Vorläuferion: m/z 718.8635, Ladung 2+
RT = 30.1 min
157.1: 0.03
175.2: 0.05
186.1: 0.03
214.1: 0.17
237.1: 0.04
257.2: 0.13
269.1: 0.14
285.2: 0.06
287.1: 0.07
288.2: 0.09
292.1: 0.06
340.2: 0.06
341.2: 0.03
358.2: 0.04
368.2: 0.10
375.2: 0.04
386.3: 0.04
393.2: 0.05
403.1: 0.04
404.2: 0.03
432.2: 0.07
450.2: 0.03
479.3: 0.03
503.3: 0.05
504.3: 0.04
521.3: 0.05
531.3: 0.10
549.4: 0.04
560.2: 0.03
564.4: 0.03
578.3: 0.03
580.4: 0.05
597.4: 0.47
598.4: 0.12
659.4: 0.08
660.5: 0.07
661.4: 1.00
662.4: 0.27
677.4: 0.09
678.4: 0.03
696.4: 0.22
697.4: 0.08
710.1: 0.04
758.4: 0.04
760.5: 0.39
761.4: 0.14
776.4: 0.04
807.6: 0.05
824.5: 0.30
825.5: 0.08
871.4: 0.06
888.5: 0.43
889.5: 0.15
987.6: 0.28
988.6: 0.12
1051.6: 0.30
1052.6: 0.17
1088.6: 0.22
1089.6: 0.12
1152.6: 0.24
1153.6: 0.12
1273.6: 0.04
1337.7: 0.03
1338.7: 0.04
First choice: VGGATYQVPM(ox)EIR
ID confidence: 99%
Modified residues: oxidation on M10 | Theoretical neutral mass: 1435.7130 Da | Precursor mass error: -0.3 ppm | Intensity explained: 59% | Bond coverage: 10 of 12 | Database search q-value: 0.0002 | Observed mass: 1435.712 Da | Stretches of unproven order: M10-E11
What each peak is:
175.2 → y1
186.1 → a3
214.1 → b3
257.2 → a4
285.2 → b4
288.2 → y2
358.2 → a5
368.2 → b5-H2O
386.3 → b5
521.3 → a6
531.3 → b6-H2O
549.4 → b6
564.4 → y4
659.4 → b7-H2O
661.4 → y5
662.4 → y5 isotope
677.4 → b7
678.4 → b7 isotope
758.4 → b8-H2O
760.5 → y6
761.4 → y6 isotope
776.4 → b8
871.4 → y7-NH3
888.5 → y7
889.5 → y7 isotope
1051.6 → y8
1052.6 → y8 isotope
1152.6 → y9
1153.6 → y9 isotope
1337.7 → y12

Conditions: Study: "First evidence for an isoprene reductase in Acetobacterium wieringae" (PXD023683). The sample: organism: enrichment culture (Acetobacterium wieringae and Comamonas sp.); material: cells; medium: H2/bicarbonate minimal medium; treatment: no isoprene; time: 10 days. Protein cleavage by trypsin. Setup: Orbitrap Fusion Lumos, HCD. Low-resolution MS/MS; allow 0.5 m/z on fragment masses.